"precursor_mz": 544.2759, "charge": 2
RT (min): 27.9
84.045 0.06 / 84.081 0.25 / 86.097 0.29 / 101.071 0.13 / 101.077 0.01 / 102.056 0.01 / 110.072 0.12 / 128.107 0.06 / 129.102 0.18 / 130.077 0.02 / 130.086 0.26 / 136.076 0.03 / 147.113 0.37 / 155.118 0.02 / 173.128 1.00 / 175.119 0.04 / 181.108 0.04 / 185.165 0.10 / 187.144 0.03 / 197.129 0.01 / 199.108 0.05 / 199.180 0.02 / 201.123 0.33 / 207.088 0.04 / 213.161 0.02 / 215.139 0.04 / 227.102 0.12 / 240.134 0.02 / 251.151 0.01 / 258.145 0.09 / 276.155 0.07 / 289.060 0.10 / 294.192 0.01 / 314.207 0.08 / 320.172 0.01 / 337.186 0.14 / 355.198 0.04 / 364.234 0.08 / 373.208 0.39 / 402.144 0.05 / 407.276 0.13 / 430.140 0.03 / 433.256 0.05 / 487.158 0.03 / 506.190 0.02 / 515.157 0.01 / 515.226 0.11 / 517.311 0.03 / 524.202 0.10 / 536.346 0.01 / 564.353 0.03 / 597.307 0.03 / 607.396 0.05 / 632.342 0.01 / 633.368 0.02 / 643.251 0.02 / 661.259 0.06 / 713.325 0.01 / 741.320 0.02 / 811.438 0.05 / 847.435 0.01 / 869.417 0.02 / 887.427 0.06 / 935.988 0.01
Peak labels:
147.11  y1
276.16  y2
373.21  y3
524.20  y4
661.26  y5
887.43  y7
201.12  b2
314.21  b3
564.35  b5
129.10  y1-H2O
130.09  y1-NH3
258.15  y2-H2O
355.20  y3-H2O
506.19  y4-H2O
643.25  y5-H2O
869.42  y7-H2O
173.13  a2
185.17  internal-VL-CO
199.11  internal-PE-CO
213.16  internal-VL
227.10  internal-PE
251.15  internal-IH
289.06  internal-HC[Trioxidation]
364.23  internal-LIH
402.14  internal-IHC[Trioxidation]
515.16  internal-HC[Trioxidation]PE
515.23  internal-LIHC[Trioxidation]
84.05  imm(E-H2O)
84.08  imm(K-NH3)
86.10  imm(L/I)
102.06  imm(E)
110.07  imm(H)
Suggested sequence: TVLIHC[Trioxidation]PEK
Certainty: probable
Runners-up: nothing close
Chemical formula: C46H78N12O16S | Error: -0.6 ppm | Matched intensity: 80% | Backbone bonds with an ion: 7 of 8 | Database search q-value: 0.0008 | Species: Homo sapiens | Neutral mass: 1086.537 Da | Order not fixed by the main ion series: T1-V2

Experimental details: The biological material was derived from Homo sapiens. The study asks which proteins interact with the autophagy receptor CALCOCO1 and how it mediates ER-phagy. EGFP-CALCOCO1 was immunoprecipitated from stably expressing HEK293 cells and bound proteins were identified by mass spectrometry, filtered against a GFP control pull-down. The sample: strain: Flp-In T-REx HEK293; material: cell lysate; genotype: stable expression of EGFP-CALCOCO1; treatment: bait: EGFP-CALCOCO1; extract: GFP immunoprecipitate. The proteins had been digested by trypsin. Mass spectrometer Q Exactive, fragmentation HCD.